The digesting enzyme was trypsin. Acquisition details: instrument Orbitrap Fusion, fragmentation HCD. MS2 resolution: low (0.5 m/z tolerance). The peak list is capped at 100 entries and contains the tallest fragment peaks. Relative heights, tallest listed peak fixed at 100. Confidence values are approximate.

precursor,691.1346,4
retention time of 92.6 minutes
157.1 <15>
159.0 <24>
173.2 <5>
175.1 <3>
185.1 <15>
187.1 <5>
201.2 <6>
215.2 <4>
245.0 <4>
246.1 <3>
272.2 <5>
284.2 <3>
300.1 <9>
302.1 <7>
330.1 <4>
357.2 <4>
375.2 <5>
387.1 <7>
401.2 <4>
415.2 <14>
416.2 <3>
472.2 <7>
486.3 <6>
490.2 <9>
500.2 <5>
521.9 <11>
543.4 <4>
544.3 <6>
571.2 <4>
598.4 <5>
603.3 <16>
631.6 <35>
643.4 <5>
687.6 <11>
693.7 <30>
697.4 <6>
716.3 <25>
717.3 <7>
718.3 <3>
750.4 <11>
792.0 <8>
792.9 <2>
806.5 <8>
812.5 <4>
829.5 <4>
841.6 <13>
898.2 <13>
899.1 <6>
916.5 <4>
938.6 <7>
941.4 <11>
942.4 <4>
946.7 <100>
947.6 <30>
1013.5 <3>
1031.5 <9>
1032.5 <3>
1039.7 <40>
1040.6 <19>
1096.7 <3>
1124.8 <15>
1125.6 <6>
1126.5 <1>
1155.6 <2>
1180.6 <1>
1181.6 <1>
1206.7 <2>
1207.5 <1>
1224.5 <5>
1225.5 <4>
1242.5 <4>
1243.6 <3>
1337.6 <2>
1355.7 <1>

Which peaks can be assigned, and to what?
* 175.1 = y1
* 544.3 = y5
* 643.4 = y6
* 806.5 = y7
* 472.2 = y8++
* 521.9 = y9++
* 792.0 = y14++
* 841.6 = y15++
* 898.2 = y16++
* 946.7 = y17++
* 631.6 = y17+++
* 1039.7 = y18++
* 693.7 = y18+++
* 1124.8 = y20++
* 750.4 = y20+++
* 185.1 = b2
* 300.1 = b3
* 415.2 = b4
* 571.2 = b6
* 272.2 = a3
* 486.3 = a5
* 157.1 = a2 or y1-H2O
* 687.6 = b13-H2O++ or y18-H2O+++
* 159.0 = imm. W

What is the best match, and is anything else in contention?
1. LADDVGIWPLVVIRGDVHYVQIGAR	99%

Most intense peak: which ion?
At m/z 946.7: y17++, corresponding to the last 17 residues (PLVVIRGDVHYVQIGAR), charge 2+.

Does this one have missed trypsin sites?
1 skipped, after R14.

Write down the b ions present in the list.
b2, b3, b4 and b6.

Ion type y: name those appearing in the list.
y1, y5, y6, y7, y8, y9, y14, y15, y16, y17, y18 and y20.